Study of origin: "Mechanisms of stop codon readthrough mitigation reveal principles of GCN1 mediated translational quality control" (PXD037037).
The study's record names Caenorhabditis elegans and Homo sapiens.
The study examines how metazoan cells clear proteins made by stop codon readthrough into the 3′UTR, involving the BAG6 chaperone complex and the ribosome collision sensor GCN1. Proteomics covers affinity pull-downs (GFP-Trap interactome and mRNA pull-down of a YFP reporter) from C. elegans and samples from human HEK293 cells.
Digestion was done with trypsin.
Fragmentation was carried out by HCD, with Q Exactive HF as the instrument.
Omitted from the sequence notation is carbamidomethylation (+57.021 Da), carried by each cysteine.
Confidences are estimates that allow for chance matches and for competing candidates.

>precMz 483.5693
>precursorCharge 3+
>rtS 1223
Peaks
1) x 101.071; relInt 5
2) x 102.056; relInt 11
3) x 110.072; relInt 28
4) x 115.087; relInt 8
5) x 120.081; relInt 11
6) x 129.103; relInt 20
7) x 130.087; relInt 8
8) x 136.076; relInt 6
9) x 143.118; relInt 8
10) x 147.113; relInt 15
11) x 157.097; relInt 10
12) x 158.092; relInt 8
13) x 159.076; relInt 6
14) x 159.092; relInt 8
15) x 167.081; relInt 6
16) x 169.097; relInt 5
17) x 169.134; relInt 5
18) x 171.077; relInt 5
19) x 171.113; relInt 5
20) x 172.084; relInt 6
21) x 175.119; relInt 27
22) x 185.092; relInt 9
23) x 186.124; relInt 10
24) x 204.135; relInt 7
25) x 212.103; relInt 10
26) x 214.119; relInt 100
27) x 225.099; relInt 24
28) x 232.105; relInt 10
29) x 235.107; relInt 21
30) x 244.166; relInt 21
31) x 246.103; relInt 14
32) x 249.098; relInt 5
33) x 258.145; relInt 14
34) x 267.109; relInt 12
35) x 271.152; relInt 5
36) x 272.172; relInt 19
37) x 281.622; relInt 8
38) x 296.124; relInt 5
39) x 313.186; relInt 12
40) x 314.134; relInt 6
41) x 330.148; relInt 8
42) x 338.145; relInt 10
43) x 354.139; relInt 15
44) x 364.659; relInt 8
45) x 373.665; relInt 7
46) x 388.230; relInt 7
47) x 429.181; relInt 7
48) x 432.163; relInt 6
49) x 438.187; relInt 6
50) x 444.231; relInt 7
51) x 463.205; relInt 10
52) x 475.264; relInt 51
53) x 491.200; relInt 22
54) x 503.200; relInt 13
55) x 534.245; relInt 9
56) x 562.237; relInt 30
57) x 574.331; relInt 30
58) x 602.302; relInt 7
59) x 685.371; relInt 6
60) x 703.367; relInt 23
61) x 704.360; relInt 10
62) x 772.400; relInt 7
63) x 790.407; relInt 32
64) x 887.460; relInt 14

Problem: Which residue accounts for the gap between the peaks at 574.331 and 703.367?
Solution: The two peaks differ by 129.036; this matches glutamate (E), residue mass 129.043.

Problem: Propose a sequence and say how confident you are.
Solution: SHEHAPSEVSNVR, probability 0.99

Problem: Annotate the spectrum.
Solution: imm E 102.056 | imm H 110.072 | PS-CO internal 157.097 | y1-NH3 158.092 | PS-H2O internal 167.081 | AP internal 169.097 | y1 175.119 | PS internal 185.092 | NV-CO internal 186.124 | NV internal 214.119 | b2 225.099 | b4^2 246.103 | HE-H2O internal 249.098 | HE internal 267.109 | b5^2 281.622 | PSE-H2O internal 296.124 | PSE internal 314.134 | b6^2 330.148 | EHA internal 338.145 | b3 354.139 | b7-H2O^2 364.659 | b7^2 373.665 | y3 388.230 | b8-H2O^2 429.181 | b8^2 438.187 | y8^2 444.231 | a4 463.205 | y4 475.264 | b4 491.200 | a5 534.245 | b5 562.237 | y5 574.331 | y6 703.367 | y7-H2O 772.400 | y7 790.407 | y8 887.460

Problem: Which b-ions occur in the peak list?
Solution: b2, b3, b4, b5, b6, b7 and b8.

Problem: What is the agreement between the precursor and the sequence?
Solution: Error +3.9 ppm vs. calculated m/z 483.5674.

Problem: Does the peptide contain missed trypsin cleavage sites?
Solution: Count: 0.